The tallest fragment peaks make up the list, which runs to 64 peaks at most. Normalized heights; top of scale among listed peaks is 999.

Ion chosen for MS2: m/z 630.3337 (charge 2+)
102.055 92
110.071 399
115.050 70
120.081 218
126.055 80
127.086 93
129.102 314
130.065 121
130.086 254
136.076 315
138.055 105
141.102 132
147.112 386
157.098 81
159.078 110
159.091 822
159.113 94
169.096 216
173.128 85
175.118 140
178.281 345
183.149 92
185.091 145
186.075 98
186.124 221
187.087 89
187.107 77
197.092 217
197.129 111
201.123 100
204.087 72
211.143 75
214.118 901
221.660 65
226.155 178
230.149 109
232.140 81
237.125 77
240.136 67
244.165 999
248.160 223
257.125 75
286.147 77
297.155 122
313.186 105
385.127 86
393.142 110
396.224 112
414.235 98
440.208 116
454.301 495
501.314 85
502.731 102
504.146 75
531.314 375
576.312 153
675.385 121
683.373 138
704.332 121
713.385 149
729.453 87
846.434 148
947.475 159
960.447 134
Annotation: y(2) (244.165); b(2) (214.118); y(4) (454.301); y(1) (147.112); imm. Y (136.076); y(1)-H2O (129.102); y(1)-NH3 (130.086); a(2) (186.124); b(2)-NH3 (197.092); y(2)-H2O (226.155); y(9) (947.475); y(8) (846.434); y(7) (683.373); b(4)-H2O (396.224); internal-YGGD (393.142); b(3) (313.186); b(4) (414.235)
Likeliest peptide: VNVTYGGDPIPK 99%
Elemental formula: C57H90N14O18; Error: -2.3 ppm; Share of listed intensity explained: 44%; Backbone bonds with an ion: 7 of 11; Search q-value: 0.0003; From protein: Filamin-A (FLNA, P21333); Protein positions: 947-958; Protein's organism: Homo sapiens; Measured neutral mass: 1258.653 Da; Cleavage: one end was not made by the enzyme

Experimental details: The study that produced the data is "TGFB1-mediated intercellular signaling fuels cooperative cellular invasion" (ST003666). Sample source (organism): Homo sapiens. Experimental condition: material: conditioned medium; strain: follower subpopulation. Digest: trypsin. Precursors were fragmented using HCD; instrument: Thermo Orbitrap Fusion Lumos Tribrid.